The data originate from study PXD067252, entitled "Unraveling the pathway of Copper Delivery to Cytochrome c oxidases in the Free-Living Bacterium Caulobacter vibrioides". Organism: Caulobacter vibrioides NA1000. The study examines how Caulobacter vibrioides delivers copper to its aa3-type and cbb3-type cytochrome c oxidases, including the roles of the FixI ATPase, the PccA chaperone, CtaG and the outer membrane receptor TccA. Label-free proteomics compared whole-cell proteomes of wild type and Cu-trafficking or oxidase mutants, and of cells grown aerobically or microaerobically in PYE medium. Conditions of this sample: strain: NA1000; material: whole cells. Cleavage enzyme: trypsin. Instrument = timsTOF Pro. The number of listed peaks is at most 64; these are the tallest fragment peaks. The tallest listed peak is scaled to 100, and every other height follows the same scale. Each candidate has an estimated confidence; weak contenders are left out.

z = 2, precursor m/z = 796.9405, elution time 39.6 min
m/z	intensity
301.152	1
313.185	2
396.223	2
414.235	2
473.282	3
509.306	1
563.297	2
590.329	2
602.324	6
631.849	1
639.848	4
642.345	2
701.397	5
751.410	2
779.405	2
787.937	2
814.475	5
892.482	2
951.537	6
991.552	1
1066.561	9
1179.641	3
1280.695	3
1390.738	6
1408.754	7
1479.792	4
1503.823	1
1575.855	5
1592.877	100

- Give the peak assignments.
  y(4) (473.282), y(5) (602.324), y(6) (701.397), y(7) (814.475), y(8) (951.537), y(9) (1066.561), y(10) (1179.641), y(10)²⁺ (590.329), y(11) (1280.695), y(12) (1408.754), y(13) (1479.792), b(3) (313.185), b(4) (414.235), b(6) (642.345), b(7) (779.405), b(8) (892.482), b(9) (991.552), y(11)-H2O²⁺ (631.849), y(12)-H2O (1390.738), b(4)-H2O (396.223), b(5)-H2O (509.306), a(7) (751.410), prec-H2O²⁺ (787.937), prec (1592.877), int. AQT (301.152)

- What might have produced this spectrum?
  LAQTLDHLVENALR, 99%

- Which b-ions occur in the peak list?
  b3, b4, b6, b7, b8 and b9.